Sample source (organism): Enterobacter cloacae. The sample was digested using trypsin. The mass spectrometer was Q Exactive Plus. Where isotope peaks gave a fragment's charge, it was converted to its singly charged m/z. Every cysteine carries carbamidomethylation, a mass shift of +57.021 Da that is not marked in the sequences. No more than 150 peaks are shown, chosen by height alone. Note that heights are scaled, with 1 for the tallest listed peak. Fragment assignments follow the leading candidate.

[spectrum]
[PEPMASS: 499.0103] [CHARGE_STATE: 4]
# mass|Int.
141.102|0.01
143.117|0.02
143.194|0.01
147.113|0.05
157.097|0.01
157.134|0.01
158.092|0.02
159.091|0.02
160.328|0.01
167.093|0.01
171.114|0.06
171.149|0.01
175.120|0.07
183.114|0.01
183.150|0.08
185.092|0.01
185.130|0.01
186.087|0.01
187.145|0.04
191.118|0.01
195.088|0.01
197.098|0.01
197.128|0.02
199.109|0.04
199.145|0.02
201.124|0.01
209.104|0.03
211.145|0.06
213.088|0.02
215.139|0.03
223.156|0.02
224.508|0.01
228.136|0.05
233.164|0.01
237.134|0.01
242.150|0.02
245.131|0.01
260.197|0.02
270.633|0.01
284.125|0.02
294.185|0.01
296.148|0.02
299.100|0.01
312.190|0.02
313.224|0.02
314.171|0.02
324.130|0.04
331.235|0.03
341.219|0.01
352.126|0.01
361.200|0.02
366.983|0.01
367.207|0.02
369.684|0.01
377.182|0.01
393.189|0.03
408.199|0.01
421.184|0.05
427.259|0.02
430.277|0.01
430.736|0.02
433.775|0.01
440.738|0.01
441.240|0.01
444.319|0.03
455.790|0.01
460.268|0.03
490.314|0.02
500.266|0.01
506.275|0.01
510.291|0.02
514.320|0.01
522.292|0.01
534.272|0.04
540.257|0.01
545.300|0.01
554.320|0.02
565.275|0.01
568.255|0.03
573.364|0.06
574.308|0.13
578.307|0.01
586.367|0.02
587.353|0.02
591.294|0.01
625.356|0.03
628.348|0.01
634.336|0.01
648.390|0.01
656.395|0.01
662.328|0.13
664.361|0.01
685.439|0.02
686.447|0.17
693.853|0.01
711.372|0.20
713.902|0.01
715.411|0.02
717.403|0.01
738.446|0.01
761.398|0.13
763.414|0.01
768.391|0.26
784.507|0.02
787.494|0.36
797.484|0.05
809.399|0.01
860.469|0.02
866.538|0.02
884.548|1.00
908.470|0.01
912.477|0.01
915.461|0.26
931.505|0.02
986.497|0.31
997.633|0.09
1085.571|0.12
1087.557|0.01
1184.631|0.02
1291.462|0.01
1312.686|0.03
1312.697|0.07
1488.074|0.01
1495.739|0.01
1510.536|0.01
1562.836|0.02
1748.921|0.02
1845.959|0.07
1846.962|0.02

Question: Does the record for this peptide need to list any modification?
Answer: None.

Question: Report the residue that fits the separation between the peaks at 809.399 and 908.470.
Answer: Between the peaks lies a gap of 99.071, matching valine (V), for which the residue mass is 99.068.

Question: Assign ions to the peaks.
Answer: 175.120 = y1 +R, 361.200 = y2 +W, 460.268 = y3 +V, 574.308 = y4 +N, 711.372 = y5 +H, 768.391 = y6 +G, 915.461 = y7 +F, 986.497 = y8 +A, 1085.571 = y9 +V, 1184.631 = y10 +V, 628.348 = y11^2 +A, 1312.686 = y12 +G, 1562.836 = y14 +HL, 545.300 = y15^3 +A, 1748.921 = y16 +D, 1845.959 = y17 +P, 245.131 = b2 +FP, 568.255 = b5 +DAH, 369.684 = b7^2 +LG, 809.399 = b8 +A, 908.470 = b9 +V, 158.092 = y1-17, 540.257 = a5, 228.136 = internal-GAV, 242.150 = internal-LGA, 284.125 = internal-PDA, 324.130 = internal-DAH, 341.219 = internal-LGAV, 408.199 = internal-GHNV, 421.184 = internal-PDAH, 534.272 = internal-PDAHL, 591.294 = internal-PDAHLG, 159.091 = imm(W), 1846.962 = y17+i

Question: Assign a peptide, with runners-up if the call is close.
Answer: FPDAHLGAVVAFGHNVWR, very strong

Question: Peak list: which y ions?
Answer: y1, y2, y3, y4, y5, y6, y7, y8, y9, y10, y11, y12, y14, y15, y16 and y17.